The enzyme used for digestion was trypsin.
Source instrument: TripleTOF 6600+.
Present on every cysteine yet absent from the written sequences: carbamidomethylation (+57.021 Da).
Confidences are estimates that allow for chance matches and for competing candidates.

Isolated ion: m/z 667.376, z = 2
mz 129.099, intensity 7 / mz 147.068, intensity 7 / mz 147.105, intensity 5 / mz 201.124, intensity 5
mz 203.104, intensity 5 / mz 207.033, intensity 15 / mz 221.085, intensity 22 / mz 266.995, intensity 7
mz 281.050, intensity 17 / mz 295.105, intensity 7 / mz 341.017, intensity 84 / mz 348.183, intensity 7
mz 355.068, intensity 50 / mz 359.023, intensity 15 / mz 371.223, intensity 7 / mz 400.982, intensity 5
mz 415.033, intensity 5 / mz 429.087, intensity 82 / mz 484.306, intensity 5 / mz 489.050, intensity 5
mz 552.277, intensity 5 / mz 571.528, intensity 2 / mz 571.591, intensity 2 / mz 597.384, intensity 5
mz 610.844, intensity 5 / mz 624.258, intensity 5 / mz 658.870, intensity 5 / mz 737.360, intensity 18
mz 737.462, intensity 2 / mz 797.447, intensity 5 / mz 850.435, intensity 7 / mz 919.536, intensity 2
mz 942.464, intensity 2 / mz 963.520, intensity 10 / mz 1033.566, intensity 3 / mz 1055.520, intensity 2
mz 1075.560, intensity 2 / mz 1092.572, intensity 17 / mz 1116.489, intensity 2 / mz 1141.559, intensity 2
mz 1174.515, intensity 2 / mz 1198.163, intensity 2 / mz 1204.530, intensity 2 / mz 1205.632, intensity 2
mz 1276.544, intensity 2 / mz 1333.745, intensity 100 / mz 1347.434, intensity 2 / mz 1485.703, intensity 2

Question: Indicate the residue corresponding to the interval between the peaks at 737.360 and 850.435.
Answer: A residue mass of 113.084, that of leucine or isoleucine (L/I), matches the observed gap of 113.075.

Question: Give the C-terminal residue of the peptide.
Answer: Lysine, i.e. K.

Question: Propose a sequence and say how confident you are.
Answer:
1. LKELLGQGFNSK, 99%

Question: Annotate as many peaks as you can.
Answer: 1333.745 (precursor); 737.360 (y7); 1092.572 (y10); 963.520 (y9); 348.183 (y3); 371.223 (b3); 850.435 (y8); 484.306 (b4); 552.277 (y5); 597.384 (b5); 610.844 (y11(2+)); 658.870 (precursor-17(2+)); 1075.560 (y10-17)